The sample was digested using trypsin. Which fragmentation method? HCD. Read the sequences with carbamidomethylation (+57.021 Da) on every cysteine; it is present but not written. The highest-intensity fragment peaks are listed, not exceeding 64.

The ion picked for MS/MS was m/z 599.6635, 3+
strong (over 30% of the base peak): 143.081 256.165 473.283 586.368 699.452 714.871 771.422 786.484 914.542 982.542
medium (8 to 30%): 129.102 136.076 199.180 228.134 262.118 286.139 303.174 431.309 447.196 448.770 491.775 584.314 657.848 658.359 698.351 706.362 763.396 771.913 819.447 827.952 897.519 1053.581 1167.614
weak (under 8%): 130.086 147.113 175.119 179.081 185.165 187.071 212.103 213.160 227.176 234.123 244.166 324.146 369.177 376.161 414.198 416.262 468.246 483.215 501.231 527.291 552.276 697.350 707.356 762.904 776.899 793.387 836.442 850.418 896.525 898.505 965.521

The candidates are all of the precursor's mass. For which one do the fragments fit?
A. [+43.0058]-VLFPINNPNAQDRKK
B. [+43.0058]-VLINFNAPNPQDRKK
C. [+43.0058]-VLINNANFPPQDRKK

B = [+43.0058]-VLINFNAPNPQDRKK. b and y ions matched to peaks: 6 for A, 13 for B and 8 for C.

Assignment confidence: very high, 99%
Peak identities:
y1	147.113
y3	431.309
y8	982.542
y8++	491.775
y9	1053.581
y9++	527.291
y10	1167.614
y10++	584.314
y11++	657.848
y12++	714.871
y14++	827.952
b1	143.081
b2	256.165
y1-H2O	129.102
y1-NH3	130.086
y8-NH3	965.521
y12-NH3++	706.362
y13-NH3++	762.904
y14-NH3++	819.447
internal-NFN	376.161
internal-NFNA	447.196